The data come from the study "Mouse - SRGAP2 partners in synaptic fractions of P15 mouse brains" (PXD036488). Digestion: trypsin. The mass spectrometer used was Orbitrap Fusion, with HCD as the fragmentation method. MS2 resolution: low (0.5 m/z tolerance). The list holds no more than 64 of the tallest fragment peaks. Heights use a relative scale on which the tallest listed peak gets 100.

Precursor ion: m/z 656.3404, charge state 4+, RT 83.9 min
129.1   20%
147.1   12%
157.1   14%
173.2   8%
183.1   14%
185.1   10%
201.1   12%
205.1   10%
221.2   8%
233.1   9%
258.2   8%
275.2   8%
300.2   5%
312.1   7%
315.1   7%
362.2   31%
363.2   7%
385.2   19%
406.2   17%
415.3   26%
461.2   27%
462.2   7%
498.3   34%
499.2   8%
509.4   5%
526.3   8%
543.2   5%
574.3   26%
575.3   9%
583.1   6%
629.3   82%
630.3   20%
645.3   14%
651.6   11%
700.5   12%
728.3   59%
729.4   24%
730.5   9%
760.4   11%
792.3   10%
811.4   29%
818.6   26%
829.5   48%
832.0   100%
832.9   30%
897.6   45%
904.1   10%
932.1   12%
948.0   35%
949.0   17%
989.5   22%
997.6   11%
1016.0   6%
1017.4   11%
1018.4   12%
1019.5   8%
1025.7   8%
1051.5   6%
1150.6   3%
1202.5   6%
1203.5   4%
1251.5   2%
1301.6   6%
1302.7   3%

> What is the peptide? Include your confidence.
RIDIMVTMGFARDEINDALVSQK 99%

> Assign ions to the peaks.
a1 or y1-H2O at 129.1 | y1 at 147.1 | y2-NH3 at 258.2 | y2 at 275.2 | b5^2+ at 315.1 | y3 at 362.2 | y3 isotope at 363.2 | b3 at 385.2 | b7^2+ at 415.3 | y4 at 461.2 | y4 isotope at 462.2 | b4 at 498.3 | b4 isotope at 499.2 | b9^2+ at 509.4 | y5 at 574.3 | y5 isotope at 575.3 | b5 at 629.3 | b5 isotope at 630.3 | y6 at 645.3 | b6 at 728.3 | b6 isotope at 729.4 | y7 at 760.4 | b7-H2O at 811.4 | b14^2+ at 818.6 | b7 at 829.5 | y15^2+ at 832.0 | y16^2+ at 897.6 | b16^2+ at 932.1 | y17^2+ at 948.0 | b17^2+ or a9 at 989.5 | y18^2+ at 997.6 | b18-H2O^2+ at 1016.0 | b9 at 1017.4

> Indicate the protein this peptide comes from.
Serine/threonine-protein kinase MARK1 (Mark1, Q8VHJ5), residues 335 to 357.